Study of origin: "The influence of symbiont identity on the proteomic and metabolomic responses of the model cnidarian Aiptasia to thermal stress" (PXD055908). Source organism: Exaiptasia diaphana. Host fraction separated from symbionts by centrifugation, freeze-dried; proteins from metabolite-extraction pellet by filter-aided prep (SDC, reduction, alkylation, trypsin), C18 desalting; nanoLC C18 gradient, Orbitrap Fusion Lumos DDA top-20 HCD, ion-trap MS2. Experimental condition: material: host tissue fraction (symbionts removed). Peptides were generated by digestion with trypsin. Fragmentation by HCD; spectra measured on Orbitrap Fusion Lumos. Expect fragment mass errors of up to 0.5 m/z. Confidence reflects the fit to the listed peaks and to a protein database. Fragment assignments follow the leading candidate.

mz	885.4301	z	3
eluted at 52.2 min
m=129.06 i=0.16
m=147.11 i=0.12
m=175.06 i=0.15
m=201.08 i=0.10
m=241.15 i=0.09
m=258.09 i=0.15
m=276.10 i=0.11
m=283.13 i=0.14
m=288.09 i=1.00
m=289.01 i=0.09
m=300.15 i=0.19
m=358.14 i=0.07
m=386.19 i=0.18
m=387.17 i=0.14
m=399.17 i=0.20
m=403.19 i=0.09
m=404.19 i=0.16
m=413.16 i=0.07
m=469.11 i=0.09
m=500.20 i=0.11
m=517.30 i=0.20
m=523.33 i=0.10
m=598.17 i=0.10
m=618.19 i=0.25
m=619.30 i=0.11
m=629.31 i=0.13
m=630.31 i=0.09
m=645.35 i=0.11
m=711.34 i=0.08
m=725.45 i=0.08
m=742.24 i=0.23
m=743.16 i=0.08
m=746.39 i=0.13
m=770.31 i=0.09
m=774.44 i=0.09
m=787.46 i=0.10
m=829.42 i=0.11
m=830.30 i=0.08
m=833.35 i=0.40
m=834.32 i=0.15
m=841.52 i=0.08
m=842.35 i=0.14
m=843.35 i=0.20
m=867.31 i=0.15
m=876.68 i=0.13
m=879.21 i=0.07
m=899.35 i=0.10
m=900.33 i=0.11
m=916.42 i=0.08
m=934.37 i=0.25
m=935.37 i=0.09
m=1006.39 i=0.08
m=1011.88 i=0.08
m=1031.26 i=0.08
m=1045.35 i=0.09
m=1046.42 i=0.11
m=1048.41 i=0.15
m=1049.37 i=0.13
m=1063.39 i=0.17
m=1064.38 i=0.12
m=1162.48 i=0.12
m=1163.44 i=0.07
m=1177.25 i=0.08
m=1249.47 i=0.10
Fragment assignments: 833.35 y7 | 618.19 y5 | 934.37 y8 | 742.24 b6 | 517.30 y4 | 399.17 b3 | 300.15 b2 | 1063.39 b9 | 129.06 y1-H2O | 404.19 y3 | 834.32 y7 isotope | 1048.41 y9 | 258.09 y2-H2O | 629.31 b5 | 746.39 y6 | 1049.37 y9 isotope | 1162.48 y10 | 147.11 y1 | 1064.38 b9 isotope | 276.10 y2 | 500.20 b4 | 619.30 y5 isotope | 1046.42 b9-NH3 | 829.42 b7 | 1249.47 y11 | 787.46 y14-H2O^2 | 935.37 y8 isotope | 1045.35 b9-H2O | 725.45 b6-NH3 | 916.42 y8-H2O | 743.16 b6 isotope | 1163.44 y10 isotope
Proposed sequence: [Carbamidomethyl]-NKVTELSM[Oxidation]SLNDSNNTSQTLQEK - 70%
Neutral mass: 2653.268 Da